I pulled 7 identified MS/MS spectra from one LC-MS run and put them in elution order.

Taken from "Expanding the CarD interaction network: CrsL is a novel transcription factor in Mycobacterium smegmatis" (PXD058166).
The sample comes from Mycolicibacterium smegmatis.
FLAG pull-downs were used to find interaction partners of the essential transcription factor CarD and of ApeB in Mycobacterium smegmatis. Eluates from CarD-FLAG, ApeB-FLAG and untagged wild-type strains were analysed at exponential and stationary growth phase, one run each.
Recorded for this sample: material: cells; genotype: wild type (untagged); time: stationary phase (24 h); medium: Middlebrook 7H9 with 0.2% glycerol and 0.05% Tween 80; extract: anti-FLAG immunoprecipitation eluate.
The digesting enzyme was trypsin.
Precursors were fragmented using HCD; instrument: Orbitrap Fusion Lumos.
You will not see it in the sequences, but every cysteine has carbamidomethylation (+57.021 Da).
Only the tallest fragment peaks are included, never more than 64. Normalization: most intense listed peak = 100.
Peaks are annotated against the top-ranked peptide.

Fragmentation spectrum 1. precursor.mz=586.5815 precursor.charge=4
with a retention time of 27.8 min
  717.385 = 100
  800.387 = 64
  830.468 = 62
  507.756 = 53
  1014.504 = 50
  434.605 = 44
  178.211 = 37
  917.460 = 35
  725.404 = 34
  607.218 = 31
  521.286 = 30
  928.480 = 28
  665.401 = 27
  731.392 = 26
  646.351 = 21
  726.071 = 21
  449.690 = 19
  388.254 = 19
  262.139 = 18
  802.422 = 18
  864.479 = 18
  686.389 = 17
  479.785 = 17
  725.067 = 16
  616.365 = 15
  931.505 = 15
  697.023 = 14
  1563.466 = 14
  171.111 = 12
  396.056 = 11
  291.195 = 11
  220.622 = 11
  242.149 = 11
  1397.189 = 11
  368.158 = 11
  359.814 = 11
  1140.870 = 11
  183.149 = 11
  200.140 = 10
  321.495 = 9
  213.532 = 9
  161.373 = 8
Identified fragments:
388.254	y4+
616.365	y6+ +LD
731.392	y7+ +D
802.422	y8+ +A
917.460	y9+ +D
1014.504	y10+ +P
507.756	y10++
725.067	y21+++
171.111	b2+ +AV
665.401	b13++
864.479	b17++
200.140	y2-H2O+
242.149	int. GLA
725.404	y21+++ M+1
Likeliest peptide: AVLKVHSQGKPIAPDADLDGLAK [strong]
Elemental formula: C104H175N29O32; Share of listed intensity explained: 34%; Backbone bonds with an ion: 7 of 22
Probably mixed in: ETDRNALKIAETQLR, charge 3, m/z 586.66; its peaks: y5+ 646.351, y6+ 717.385, b7+ 800.387, y7+ 830.468, b8+ 928.480

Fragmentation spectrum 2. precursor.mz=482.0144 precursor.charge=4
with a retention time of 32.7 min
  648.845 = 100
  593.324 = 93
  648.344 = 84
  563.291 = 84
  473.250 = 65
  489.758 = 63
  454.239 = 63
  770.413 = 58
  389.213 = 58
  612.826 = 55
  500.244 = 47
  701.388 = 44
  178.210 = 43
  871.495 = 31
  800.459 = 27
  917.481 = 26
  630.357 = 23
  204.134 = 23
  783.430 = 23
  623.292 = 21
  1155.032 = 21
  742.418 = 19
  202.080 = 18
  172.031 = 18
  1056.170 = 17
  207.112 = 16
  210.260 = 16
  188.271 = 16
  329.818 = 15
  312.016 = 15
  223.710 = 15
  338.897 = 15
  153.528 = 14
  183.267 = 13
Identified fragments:
204.134	y2+ +GK
389.213	y4+ +GQ
630.357	y6+ +LQ
701.388	y7+ +A
800.459	y8+ +V
871.495	y9+ +A
593.324	y18+++
917.481	b9+
563.291	b11++ +HA
612.826	b12++ +V
648.344	b13++ +A
500.244	y5-NH3+
783.430	y8-NH3+
207.112	a2+
648.845	b13++ M+1
Likeliest peptide: FSDRVGALAHAVALQGQGK [strong]
Elemental formula: C84H137N27O25; Share of listed intensity explained: 58%; Backbone bonds with an ion: 8 of 18

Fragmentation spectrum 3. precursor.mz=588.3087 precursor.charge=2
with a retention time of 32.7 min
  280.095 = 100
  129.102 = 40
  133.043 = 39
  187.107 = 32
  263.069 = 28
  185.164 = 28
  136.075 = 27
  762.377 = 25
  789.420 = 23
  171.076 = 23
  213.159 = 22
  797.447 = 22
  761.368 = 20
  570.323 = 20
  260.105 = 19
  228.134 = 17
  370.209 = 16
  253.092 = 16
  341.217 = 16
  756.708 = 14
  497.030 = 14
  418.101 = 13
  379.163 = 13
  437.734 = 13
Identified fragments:
280.095	y2+ +CT
379.163	y3+ +V
213.159	b2+ +LV
341.217	b3+ +Q
570.323	b6+ +SAA
797.447	b9+ +VGA
185.164	a2+
228.134	int. AVG
133.043	imm C(cam)
Likeliest peptide: LVQSAAVGAVCT [strong]
Elemental formula: C49H86N14O17S; Share of listed intensity explained: 46%; Backbone bonds with an ion: 5 of 11

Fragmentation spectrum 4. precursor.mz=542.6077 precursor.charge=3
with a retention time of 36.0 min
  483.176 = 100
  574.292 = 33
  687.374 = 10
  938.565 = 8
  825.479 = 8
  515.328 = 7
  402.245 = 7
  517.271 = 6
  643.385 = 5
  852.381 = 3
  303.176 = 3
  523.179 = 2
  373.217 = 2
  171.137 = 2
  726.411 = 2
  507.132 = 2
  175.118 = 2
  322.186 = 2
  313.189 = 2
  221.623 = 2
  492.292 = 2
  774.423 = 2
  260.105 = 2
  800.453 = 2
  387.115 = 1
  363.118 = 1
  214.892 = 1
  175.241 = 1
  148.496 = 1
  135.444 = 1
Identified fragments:
175.118	y1+ +R
303.176	y3+ +AG
402.245	y4+ +V
515.328	y5+ +L
643.385	y6+ +Q
774.423	y7+ +M
852.381	b8+
Likeliest peptide: GTRDFSSTMQLVAGR [strong]
Elemental formula: C67H112N22O23S; Share of listed intensity explained: 13%; Backbone bonds with an ion: 6 of 14
Probably mixed in: VKVLGEGAALLGGSPTR, charge 3, m/z 542.32; its peaks: y3+ 373.217, y5+ 517.271, y6+ 574.292, y7+ 687.374, b9+ 825.479, b10+ 938.565

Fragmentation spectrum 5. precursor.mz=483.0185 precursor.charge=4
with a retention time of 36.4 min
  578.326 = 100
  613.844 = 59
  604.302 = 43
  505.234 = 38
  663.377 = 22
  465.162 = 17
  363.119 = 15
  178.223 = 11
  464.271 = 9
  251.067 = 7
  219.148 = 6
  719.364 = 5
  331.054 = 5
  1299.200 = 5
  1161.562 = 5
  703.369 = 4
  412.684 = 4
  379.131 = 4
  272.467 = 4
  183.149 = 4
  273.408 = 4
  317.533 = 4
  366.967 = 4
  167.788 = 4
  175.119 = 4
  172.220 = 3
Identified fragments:
175.119	y1+ +R
505.234	y4+ +SQD
604.302	y5+ +V
703.369	y6+ +V
464.271	b8++
578.326	b10++ +LD
613.844	b11++ +A
663.377	b12++ +V
Likeliest peptide: RRELLATSLDAVVSQDR [strong]
Elemental formula: C80H141N27O28; Share of listed intensity explained: 72%; Backbone bonds with an ion: 6 of 16

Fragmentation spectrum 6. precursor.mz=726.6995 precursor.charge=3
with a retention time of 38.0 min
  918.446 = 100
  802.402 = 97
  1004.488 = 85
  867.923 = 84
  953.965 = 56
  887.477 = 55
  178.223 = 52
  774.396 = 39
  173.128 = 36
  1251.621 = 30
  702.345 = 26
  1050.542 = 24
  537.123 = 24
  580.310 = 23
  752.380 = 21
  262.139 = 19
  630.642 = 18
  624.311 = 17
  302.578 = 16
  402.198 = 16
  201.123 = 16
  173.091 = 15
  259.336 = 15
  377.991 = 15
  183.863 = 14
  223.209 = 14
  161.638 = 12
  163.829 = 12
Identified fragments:
580.310	y10++
702.345	y12++ +ED
867.923	y15++ +MTV
918.446	y16++ +T
953.965	y17++ +A
1004.488	y18++ +T
173.091	int. TA
173.128	int. TV-CO
201.123	int. TV
Likeliest peptide: GITATMTVEDLNSNRDTLAR [strong]
Elemental formula: C88H152N28O34S; Share of listed intensity explained: 46%; Backbone bonds with an ion: 6 of 19

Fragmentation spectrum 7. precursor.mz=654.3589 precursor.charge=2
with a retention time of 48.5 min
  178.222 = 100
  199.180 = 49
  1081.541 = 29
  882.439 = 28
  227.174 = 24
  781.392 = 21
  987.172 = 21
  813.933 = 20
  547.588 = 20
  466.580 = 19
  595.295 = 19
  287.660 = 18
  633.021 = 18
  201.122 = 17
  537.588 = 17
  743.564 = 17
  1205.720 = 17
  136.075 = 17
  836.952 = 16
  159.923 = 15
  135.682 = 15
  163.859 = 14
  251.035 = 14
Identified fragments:
595.295	y4+
781.392	y6+ +SV
882.439	y7+ +T
1081.541	y9+ +AQ
227.174	b2+ +LL
199.180	a2+
Likeliest peptide: LLAQTSVFWSR [strong]
Elemental formula: C61H94N16O16; Share of listed intensity explained: 31%; Backbone bonds with an ion: 4 of 10